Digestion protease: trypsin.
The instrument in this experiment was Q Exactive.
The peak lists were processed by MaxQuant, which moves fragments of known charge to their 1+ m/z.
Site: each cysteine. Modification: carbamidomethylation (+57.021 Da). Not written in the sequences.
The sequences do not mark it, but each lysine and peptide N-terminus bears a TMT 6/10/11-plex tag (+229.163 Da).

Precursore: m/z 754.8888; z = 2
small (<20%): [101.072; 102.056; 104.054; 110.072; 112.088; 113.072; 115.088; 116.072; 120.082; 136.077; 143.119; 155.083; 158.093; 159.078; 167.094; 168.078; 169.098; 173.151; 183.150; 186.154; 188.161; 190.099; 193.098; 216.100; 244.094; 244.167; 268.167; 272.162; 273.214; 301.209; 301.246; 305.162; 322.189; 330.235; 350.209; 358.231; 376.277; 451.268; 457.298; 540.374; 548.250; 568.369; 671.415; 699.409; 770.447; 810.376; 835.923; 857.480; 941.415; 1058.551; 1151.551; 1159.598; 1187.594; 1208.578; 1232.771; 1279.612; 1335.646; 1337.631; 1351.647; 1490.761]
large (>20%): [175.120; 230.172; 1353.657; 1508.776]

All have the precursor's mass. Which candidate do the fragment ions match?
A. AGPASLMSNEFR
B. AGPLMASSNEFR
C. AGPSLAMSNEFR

Final answer: B, AGPLMASSNEFR.

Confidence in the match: 0.99
Fragment assignments: precursor 1508.776; cleaved tag 230.172; y1 175.120; y2 322.189; b1 301.209; y11 1208.578; a1 273.214; b2 358.231; b5 699.409; b4 568.369; y1-NH3 158.093; immonium F 120.082; b10 1187.594; y10 1151.551; b6 770.447; b9 1058.551; y8 941.415; a4 540.374; y7 810.376; immonium R-NH3 112.088; y2-NH3 305.162; immonium M 104.054; a2 330.235; immonium E 102.056; a5 671.415; b7 857.480; int. GPL 268.167; a10 1159.598; y4-NH3 548.250